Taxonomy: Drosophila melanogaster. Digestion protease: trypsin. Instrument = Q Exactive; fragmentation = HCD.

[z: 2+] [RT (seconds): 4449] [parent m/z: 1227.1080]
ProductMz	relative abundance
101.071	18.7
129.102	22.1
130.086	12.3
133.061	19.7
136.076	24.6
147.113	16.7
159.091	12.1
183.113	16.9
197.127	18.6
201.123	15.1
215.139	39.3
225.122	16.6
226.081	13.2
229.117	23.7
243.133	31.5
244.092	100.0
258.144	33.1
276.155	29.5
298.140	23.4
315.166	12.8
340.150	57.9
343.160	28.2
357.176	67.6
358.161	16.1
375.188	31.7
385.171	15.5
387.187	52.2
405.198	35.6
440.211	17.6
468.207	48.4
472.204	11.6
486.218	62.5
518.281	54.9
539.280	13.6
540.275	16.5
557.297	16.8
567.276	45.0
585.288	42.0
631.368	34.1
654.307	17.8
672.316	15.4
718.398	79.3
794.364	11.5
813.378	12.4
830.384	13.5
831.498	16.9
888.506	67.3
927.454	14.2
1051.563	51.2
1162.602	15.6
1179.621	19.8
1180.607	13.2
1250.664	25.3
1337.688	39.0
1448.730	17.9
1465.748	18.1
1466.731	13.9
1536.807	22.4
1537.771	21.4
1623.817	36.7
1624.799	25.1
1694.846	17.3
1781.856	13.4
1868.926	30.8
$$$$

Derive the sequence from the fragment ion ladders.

In neutral form, the 2+ precursor at m/z 1227.1080 has a mass of 2452.201 Da.

y series (read from the C-terminus; start 19.018, water plus a proton):
y1 147.113: +128.095 = K
y2 276.155: +129.042 = E
y3 405.198: +129.043 = E
y4 518.281: +113.083 = L/I
y5 631.368: +113.087 = L/I
y6 718.398: +87.030 = S
y8 888.506: +170.108 = a gap that may be A + V, or G + L/I (this step gives no order)
y9 1051.563: +163.057 = Y
y10 1179.621: +128.058 = Q
y11 1250.664: +71.043 = A
y12 1337.688: +87.024 = S
y13 1465.748: +128.060 = Q
y15 1623.817: +158.069 = a gap that may be A + S, or G + T (this step gives no order)
y16 1694.846: +71.029 = A
y18 1868.926: +174.080 = possibly S + S
Gap from the last y ion to MH+: 584.28 = a gap that this step does not resolve

The b-ion series, read from the N-terminus, with a start of 1.007 (one proton):
b2 243.133: +242.126 = a gap that may be E + L/I, or K + N (this step gives no order)
b3 358.161: +115.028 = D
b4 486.218: +128.057 = Q
b5 585.288: +99.070 = V
b6 672.316: +87.028 = S
b8 830.384: +158.068 = a gap that may be A + S, or G + T (this step gives no order)

Across the two ladders, b 672.316 to the complement of y 1694.846: 87.05 = S

The steps fix {242.126}DQVSSA{158.069}QSAQY{170.108}SLLEEK, where a mass stands for residues that they leave open. I and L are not distinguished.

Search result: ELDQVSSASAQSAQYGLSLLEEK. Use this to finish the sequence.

EL weighs 242.127, for the gap of 242.126.
SA weighs 158.069, for the gap of 158.069.
GL weighs 170.106, for the gap of 170.108.
Whole peptide: calculated 2452.197 Da, measured 2452.201.

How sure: very strong, 99%
Marked peaks: imm(Q) at 101.071, y1-H2O at 129.102, y1-NH3 at 130.086, imm(Y) at 136.076, y1 at 147.113, int(LS-H2O) at 183.113, int(LS) at 201.123, a2 at 215.139, b2-H2O at 225.122, int(LD) at 229.117, b2 at 243.133, int(DQ) at 244.092, y2-H2O at 258.144, y2 at 276.155, int(QVS) at 315.166, b3-H2O at 340.150, int(DQV) at 343.160, int(LDQ) at 357.176, b3 at 358.161, y3-H2O at 387.187, y3 at 405.198, b4-H2O at 468.207, b4 at 486.218, y4 at 518.281, b5-H2O at 567.276, b5 at 585.288, y5 at 631.368, b6-H2O at 654.307, b6 at 672.316, y6 at 718.398, b8 at 830.384, y8 at 888.506, y9 at 1051.563, y22++ at 1162.602, y10 at 1179.621, y11 at 1250.664, y12 at 1337.688, y13-NH3 at 1448.730, y13 at 1465.748, y14 at 1536.807, y15 at 1623.817, y16 at 1694.846, y18 at 1868.926